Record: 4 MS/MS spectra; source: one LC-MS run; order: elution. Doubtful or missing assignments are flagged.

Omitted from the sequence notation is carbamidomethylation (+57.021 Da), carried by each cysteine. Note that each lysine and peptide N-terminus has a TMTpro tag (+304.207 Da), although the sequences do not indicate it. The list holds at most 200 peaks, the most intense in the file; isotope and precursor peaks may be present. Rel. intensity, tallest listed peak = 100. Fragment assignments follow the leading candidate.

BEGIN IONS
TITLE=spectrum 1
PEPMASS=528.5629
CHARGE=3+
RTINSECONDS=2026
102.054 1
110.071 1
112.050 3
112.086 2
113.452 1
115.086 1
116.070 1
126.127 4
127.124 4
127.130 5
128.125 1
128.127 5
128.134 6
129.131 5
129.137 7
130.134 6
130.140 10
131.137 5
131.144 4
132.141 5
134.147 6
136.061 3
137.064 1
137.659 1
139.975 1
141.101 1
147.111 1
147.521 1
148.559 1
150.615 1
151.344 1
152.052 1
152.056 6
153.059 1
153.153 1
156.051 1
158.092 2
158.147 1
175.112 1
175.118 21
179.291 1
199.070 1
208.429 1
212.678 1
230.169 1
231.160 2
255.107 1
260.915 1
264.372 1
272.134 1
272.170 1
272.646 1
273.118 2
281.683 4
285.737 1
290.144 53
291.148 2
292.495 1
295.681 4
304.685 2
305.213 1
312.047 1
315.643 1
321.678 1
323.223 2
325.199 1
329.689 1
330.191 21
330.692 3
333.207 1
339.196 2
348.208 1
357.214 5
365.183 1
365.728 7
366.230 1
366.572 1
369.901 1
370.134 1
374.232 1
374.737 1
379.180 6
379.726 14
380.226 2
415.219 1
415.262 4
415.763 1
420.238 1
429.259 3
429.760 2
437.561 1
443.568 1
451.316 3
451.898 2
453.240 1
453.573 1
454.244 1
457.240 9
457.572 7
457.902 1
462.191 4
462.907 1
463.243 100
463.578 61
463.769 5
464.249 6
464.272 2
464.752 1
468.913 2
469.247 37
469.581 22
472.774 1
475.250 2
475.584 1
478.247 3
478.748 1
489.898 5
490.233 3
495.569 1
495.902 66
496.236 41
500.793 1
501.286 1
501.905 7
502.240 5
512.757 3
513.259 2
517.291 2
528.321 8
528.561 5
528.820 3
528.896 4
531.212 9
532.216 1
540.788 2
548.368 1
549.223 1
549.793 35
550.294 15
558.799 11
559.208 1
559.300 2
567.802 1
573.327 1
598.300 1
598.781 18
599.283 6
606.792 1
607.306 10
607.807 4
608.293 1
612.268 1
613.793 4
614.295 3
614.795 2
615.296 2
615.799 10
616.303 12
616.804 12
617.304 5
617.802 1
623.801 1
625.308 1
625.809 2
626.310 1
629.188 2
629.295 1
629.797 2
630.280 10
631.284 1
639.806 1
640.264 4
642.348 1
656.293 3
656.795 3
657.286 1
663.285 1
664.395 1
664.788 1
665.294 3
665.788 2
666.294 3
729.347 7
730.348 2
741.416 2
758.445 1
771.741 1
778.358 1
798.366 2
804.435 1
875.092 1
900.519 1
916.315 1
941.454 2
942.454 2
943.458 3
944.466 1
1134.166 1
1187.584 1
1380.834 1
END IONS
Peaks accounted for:
495.902 → p-H3PO4^3+
290.144 → y2
496.236 → p-H3PO4^3+ M+1
469.247 → b5-H2O^2+
330.191 → b3-H3PO4^2+
175.118 → y1
598.781 → b8-H3PO4^2+
379.726 → b4-H3PO4^2+
130.140 → reporter ion
630.280 → y6-H3PO4
531.212 → y5-H3PO4
129.137 → reporter ion
599.283 → b8-H3PO4^2+ M+1
128.134 → reporter ion
379.180 → b3^2+
130.134 → reporter ion
134.147 → reporter ion
128.127 → reporter ion
528.561 → p^3+
132.141 → reporter ion
129.131 → reporter ion
131.137 → reporter ion
127.130 → reporter ion
528.896 → p^3+ M+1
295.681 → b2^2+
462.191 → y4
127.124 → reporter ion
126.127 → reporter ion
131.144 → reporter ion
656.293 → b9-H3PO4^2+
478.247 → b5^2+
330.692 → b3-H3PO4^2+ M+1
512.757 → b6-H3PO4^2+
656.795 → b9-H3PO4^2+ M+1
429.259 → b5-H3PO4^2+
629.188 → y5
291.148 → y2 M+1
231.160 → b1^2+
380.226 → b4-H3PO4^2+ M+1
112.086 → imm. R-NH3
273.118 → y2-NH3
513.259 → b6-H3PO4^2+ M+1
429.760 → b5-H3PO4^2+ M+1
158.092 → y1-NH3
305.213 → intact tag
102.054 → imm. E
532.216 → y5-H3PO4 M+1
478.748 → b5^2+ M+1
573.327 → b2-NH3
631.284 → y6-H3PO4 M+1
315.643 → y6-H3PO4^2+
758.445 → b4-H3PO4
272.134 → y2-H2O
128.125 → reporter ion
Peptide call: RES[Phospho]VVS[Phospho]GDDR (very strong)
Elemental formula: C51[13C]7H101N17[15N]2O28P2; Error: -2.9 ppm; Explained intensity: 45%; Cleavages seen: 7 of 9

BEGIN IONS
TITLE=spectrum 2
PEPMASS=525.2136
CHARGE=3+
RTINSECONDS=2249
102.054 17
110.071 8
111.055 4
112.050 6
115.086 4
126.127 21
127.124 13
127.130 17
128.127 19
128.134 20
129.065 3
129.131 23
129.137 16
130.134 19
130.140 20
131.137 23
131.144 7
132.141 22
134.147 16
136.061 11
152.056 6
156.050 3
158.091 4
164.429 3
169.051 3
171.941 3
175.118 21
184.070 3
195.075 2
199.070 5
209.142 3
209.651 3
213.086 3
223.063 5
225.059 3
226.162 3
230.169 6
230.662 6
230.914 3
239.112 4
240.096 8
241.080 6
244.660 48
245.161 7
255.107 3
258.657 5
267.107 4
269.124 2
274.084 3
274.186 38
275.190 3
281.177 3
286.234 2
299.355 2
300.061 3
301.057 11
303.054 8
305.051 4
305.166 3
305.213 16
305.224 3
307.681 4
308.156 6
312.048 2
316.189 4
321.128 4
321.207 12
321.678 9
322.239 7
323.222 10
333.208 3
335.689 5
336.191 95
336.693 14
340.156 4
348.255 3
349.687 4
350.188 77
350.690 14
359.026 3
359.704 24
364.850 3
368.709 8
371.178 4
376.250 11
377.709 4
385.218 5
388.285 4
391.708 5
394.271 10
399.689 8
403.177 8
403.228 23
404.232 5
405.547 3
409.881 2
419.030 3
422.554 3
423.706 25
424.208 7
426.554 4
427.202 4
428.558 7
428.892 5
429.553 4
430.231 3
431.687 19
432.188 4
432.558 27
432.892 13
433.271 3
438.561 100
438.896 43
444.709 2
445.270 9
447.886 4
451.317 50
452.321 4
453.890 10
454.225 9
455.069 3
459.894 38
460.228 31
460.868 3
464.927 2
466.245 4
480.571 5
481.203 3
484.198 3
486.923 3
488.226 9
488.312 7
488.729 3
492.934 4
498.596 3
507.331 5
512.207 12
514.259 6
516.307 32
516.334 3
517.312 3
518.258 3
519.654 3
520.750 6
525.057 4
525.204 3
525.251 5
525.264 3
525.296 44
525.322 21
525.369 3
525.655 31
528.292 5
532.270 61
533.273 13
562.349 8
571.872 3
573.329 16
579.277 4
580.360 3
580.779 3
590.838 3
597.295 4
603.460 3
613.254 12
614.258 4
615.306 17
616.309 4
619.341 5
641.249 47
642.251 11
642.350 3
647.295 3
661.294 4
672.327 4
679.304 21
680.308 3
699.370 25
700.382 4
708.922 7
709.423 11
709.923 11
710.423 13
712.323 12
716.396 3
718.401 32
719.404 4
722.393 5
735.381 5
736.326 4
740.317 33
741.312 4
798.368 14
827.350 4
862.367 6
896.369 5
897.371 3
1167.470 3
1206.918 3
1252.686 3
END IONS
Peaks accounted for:
532.270 → y4
274.186 → y2
516.307 → b3-H3PO4
403.228 → y3
129.131 → reporter ion
131.137 → reporter ion
132.141 → reporter ion
679.304 → y5
175.118 → y1
126.127 → reporter ion
130.140 → reporter ion
128.134 → reporter ion
130.134 → reporter ion
128.127 → reporter ion
431.687 → y8-H3PO4^2+
127.130 → reporter ion
102.054 → imm. E
615.306 → y5-CH4SO
134.147 → reporter ion
305.213 → intact tag
573.329 → b4-H3PO4
129.137 → reporter ion
127.124 → reporter ion
533.273 → y4 M+1
376.250 → b1
445.270 → b2-H3PO4
403.177 → y7-H3PO4^2+
131.144 → reporter ion
514.259 → y4-H2O
862.367 → y8-H3PO4
308.156 → y5-CH4SO^2+
385.218 → y3-H2O
404.232 → y3 M+1
661.294 → y5-H2O
158.091 → y1-NH3
432.188 → y8-H3PO4^2+ M+1
340.156 → y5^2+
672.327 → y6-CH4SO
736.326 → y6
616.309 → y5-CH4SO M+1
517.312 → b3-H3PO4 M+1
680.308 → y5 M+1
348.255 → a1
275.190 → y2 M+1
Peptide call: AS[Phospho]AGS[Phospho]GM[Oxidation]EEVR (very strong)
Elemental formula: C50[13C]7H99N15[15N]2O28P2S; Error: -1.7 ppm; Explained intensity: 30%; Cleavages seen: 7 of 10

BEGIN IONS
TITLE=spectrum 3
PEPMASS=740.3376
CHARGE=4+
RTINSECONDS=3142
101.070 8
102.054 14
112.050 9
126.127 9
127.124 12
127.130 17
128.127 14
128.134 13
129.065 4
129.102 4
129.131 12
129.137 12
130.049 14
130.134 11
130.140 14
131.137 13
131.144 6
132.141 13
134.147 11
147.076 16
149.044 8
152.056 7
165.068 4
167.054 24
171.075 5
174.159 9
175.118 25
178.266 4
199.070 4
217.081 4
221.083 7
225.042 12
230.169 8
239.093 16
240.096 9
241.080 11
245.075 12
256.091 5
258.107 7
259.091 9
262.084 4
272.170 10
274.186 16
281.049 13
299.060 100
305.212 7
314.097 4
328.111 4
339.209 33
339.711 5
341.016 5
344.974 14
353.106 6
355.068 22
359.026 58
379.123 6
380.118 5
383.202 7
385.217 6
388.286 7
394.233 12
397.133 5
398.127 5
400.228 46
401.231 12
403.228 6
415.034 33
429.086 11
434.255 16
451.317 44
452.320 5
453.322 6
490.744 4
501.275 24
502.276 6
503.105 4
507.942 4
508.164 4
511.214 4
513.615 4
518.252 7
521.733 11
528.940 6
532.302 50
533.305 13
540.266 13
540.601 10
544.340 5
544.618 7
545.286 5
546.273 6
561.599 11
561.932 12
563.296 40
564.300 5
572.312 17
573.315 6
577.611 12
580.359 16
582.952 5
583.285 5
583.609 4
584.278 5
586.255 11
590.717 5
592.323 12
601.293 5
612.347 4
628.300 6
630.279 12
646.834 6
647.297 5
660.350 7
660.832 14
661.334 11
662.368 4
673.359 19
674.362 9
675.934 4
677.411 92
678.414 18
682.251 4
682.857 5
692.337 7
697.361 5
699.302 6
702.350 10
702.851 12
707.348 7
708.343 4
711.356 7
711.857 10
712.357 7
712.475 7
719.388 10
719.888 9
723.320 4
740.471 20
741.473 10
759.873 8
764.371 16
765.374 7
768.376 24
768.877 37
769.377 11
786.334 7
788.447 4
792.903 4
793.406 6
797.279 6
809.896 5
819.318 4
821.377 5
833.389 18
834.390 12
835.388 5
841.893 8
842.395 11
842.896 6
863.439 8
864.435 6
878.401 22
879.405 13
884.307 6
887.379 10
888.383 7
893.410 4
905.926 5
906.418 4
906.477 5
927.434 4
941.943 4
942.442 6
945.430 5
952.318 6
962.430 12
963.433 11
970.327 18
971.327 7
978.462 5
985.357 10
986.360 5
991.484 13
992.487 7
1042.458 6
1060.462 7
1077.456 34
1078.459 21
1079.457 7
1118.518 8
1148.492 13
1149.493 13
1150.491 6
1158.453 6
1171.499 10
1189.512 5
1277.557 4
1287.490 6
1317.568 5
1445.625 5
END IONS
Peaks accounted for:
532.302 → b3-H3PO4
400.228 → y3
768.877 → b12^2+ M+1
1077.456 → y9
175.118 → y1
768.376 → b12^2+
501.275 → y4
1078.459 → y9 M+1
673.359 → y6
833.389 → y7
572.312 → y5
127.130 → reporter ion
128.127 → reporter ion
130.140 → reporter ion
102.054 → imm. E
660.832 → b10^2+
1149.493 → y10 M+1
1148.492 → y10
131.137 → reporter ion
533.305 → b3-H3PO4 M+1
132.141 → reporter ion
128.134 → reporter ion
129.137 → reporter ion
401.231 → y3 M+1
702.851 → b11-H2O^2+ M+1
834.390 → y7 M+1
129.131 → reporter ion
127.124 → reporter ion
962.430 → y8
630.279 → b3
661.334 → b10^2+ M+1
134.147 → reporter ion
769.377 → b12^2+ M+2
842.395 → b13^2+ M+1
130.134 → reporter ion
963.433 → y8 M+1
702.350 → b11-H2O^2+
711.857 → b11^2+ M+1
719.388 → b12-H3PO4^2+
674.362 → y6 M+1
126.127 → reporter ion
719.888 → b12-H3PO4^2+ M+1
841.893 → b13^2+
101.070 → imm. Q
383.202 → y3-NH3
1079.457 → y9 M+2
711.356 → b11^2+
305.212 → intact tag
712.357 → b11^2+ M+2
573.315 → y5 M+1
842.896 → b13^2+ M+2
502.276 → y4 M+1
1150.491 → y10 M+2
793.406 → b13-H3PO4^2+ M+1
131.144 → reporter ion
835.388 → y7 M+2
905.926 → b14^2+
792.903 → b13-H3PO4^2+
662.368 → b11-H3PO4^2+
490.744 → b6^2+
Peptide call: SGT[Phospho]PPRPGSVTNM[Oxidation]QADECTATPQR (moderate); alternatively S[Phospho]GTPPRPGSVTNM[Oxidation]QADECTATPQR (very weak)
The doubt is over which residue is modified.

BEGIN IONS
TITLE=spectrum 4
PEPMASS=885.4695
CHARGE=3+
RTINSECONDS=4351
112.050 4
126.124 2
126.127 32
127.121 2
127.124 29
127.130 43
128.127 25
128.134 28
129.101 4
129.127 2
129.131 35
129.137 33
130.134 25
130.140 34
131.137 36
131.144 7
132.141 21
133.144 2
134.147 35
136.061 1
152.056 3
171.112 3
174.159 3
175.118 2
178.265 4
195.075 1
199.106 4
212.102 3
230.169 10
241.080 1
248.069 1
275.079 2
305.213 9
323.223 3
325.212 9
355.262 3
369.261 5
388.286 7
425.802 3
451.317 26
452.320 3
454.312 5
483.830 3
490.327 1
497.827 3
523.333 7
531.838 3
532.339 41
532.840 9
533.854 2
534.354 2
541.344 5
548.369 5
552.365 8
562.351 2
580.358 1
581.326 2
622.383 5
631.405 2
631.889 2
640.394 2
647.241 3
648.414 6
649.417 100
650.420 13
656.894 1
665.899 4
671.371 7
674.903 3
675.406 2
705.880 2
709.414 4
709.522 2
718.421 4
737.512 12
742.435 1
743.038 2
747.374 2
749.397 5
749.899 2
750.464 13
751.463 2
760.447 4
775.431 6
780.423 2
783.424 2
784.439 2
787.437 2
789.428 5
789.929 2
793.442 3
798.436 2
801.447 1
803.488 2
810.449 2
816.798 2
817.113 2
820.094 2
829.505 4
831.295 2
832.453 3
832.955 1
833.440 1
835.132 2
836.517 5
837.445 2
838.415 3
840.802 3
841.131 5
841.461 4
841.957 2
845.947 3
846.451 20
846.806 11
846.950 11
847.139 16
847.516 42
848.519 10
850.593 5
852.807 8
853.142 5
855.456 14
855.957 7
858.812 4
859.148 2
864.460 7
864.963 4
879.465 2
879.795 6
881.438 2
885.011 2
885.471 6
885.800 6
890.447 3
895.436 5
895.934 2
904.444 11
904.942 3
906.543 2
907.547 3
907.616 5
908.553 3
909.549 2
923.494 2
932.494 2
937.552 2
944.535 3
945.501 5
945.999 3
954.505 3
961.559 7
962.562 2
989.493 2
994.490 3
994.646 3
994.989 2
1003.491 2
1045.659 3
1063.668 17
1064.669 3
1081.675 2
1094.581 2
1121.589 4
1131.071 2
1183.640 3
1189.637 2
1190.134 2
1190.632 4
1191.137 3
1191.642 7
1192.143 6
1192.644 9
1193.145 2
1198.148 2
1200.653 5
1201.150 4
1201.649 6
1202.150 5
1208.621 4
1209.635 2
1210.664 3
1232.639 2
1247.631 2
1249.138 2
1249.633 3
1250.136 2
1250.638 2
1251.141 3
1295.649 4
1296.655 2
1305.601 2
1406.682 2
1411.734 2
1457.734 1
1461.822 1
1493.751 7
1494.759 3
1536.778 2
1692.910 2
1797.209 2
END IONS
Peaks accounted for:
649.417 → y3
127.130 → reporter ion
847.516 → y5
532.339 → b5-H3PO4^2+
131.137 → reporter ion
134.147 → reporter ion
129.131 → reporter ion
130.140 → reporter ion
129.137 → reporter ion
126.127 → reporter ion
127.124 → reporter ion
128.134 → reporter ion
451.317 → y1
128.127 → reporter ion
130.134 → reporter ion
132.141 → reporter ion
1063.668 → b5-H3PO4
855.456 → b11-H3PO4^2+
750.464 → y4
650.420 → y3 M+1
737.512 → b1
904.444 → b11^2+
848.519 → y5 M+1
325.212 → y3^2+
305.213 → intact tag
532.840 → b5-H3PO4^2+ M+1
852.807 → p-H3PO4^3+
552.365 → y2
671.371 → b7-H2O^2+
961.559 → y6
131.144 → reporter ion
1493.751 → y11
855.957 → b11-H3PO4^2+ M+1
879.795 → p-NH3^3+
885.800 → p^3+ M+1
885.471 → p^3+
907.616 → b3
853.142 → p-H3PO4^3+ M+1
369.261 → b1^2+
454.312 → b3^2+
850.593 → b2
895.436 → b11-H2O^2+
1208.621 → y8
1121.589 → y7
718.421 → b9-H3PO4^2+
199.106 → PT internal
829.505 → y5-H2O
1295.649 → y9
904.942 → b11^2+ M+1
954.505 → b13-H3PO4^2+
452.320 → y1 M+1
212.102 → NP internal
171.112 → LG internal
1064.669 → b5-H3PO4 M+1
647.241 → PTSSCN internal
497.827 → b4^2+
944.535 → y6-NH3
425.802 → b2^2+
674.903 → b8-H3PO4^2+
994.646 → b4
994.490 → b13-H2O^2+
1494.759 → y11 M+1
838.415 → b10-H2O^2+
133.144 → reporter ion
581.326 → b5^2+
879.465 → p-H2O^3+
631.405 → y3-H2O
798.436 → b10-H3PO4^2+
534.354 → y2-H2O
709.522 → a1
129.127 → reporter ion
126.124 → reporter ion
275.079 → CN internal
962.562 → y6 M+1
747.374 → y11^2+
127.121 → reporter ion
751.463 → y4 M+1
675.406 → b8-H3PO4^2+ M+1
1003.491 → b13^2+
994.989 → b13-H2O^2+ M+1
895.934 → b11-H2O^2+ M+1
1296.655 → y9 M+1
248.069 → SC internal
Peptide call: KLGSS[Phospho]PTSSCNPTPTK (very strong)
Elemental formula: C92[13C]21H192N23[15N]6O38PS; Error: -3.8 ppm; Explained intensity: 70%; Cleavages seen: 14 of 15

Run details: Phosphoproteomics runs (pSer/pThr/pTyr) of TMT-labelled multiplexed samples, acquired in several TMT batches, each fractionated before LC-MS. Sample conditions: fraction: 1. The protease used was trypsin. Fragmentation type: HCD.